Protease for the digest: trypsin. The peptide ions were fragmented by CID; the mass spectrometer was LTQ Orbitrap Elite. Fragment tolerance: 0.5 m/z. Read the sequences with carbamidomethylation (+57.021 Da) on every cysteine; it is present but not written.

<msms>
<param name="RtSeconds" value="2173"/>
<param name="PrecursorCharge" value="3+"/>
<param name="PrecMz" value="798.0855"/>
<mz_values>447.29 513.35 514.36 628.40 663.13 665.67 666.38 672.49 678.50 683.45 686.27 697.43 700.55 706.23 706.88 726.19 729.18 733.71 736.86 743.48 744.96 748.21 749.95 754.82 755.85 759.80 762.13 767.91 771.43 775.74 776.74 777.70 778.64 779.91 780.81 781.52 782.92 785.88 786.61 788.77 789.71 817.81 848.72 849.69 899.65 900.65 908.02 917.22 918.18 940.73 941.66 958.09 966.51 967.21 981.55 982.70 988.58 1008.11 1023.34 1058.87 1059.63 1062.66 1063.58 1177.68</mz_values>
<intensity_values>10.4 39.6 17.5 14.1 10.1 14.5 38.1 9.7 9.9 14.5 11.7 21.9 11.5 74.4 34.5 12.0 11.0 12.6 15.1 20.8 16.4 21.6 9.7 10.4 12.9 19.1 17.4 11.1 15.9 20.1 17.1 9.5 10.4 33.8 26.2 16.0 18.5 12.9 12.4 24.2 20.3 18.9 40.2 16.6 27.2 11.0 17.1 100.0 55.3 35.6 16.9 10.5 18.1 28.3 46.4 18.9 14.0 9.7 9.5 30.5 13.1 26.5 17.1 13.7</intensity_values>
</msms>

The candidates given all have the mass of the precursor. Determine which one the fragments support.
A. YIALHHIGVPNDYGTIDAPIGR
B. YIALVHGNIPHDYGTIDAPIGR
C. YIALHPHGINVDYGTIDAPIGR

Pick B, YIALVHGNIPHDYGTIDAPIGR.

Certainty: 0.99
Fragment annotation:
y17²⁺ 917.22
y13²⁺ or y20³⁺ 706.23
b9 981.55
y16²⁺ 848.72
y5 513.35
b17²⁺ 940.73
y20²⁺ 1058.87
y9 899.65
y10 1062.66
b6 697.43
b9 13C 982.70
y18²⁺ 966.51
y5 13C 514.36
y10 13C 1063.58
y6 628.40
y11 1177.68
y9 13C 900.65
y19²⁺ 1023.34